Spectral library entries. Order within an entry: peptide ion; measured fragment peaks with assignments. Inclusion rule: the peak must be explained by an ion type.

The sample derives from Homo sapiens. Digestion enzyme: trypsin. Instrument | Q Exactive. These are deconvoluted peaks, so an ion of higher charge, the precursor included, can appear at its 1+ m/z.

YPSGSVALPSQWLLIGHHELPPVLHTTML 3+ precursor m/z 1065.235
185.091 3 internal PS
224.103 4 internal PSG-H2O
233.127 6 a2
239.112 4 internal HT
242.112 3 internal PSG
261.122 9 b2
294.180 5 internal PPV
313.148 5 internal PSQ
329.143 7 internal PSGS
348.154 6 b3
405.174 2 b4
428.212 6 internal PSGSV
474.197 3 b5-H2O
492.208 5 b5
499.245 9 internal PSGSVA
563.283 9 a6
573.263 5 b6-H2O
591.272 6 b6
602.294 13 y5
634.320 3 a7
662.306 9 b7
694.364 2 y12^2+
715.373 3 y6
725.390 8 internal PSQWLL
747.403 6 a8
757.387 3 b8-H2O
775.391 15 b8
963.499 4 b18-H2O^2+
990.541 4 y9-H2O
1008.549 31 y9
1037.031 3 b19^2+
1059.227 4 parent-H2O^3+
1087.536 4 b11
1093.571 9 b20^2+
1121.633 5 y10
1257.667 4 y22-H2O^2+
1387.719 9 y12
1467.276 5 y27^2+
1524.807 4 y13
1581.836 6 y14
1595.846 5 b15-NH3
1694.914 4 y15
2401.262 14 y21-H2O
2419.283 100 y21
2532.355 23 y22
2592.378 19 b24
2603.410 20 y23
2830.497 5 b26
2913.525 20 b27-H2O
2931.559 11 b27
3044.561 7 b28-H2O
Reliability: 99%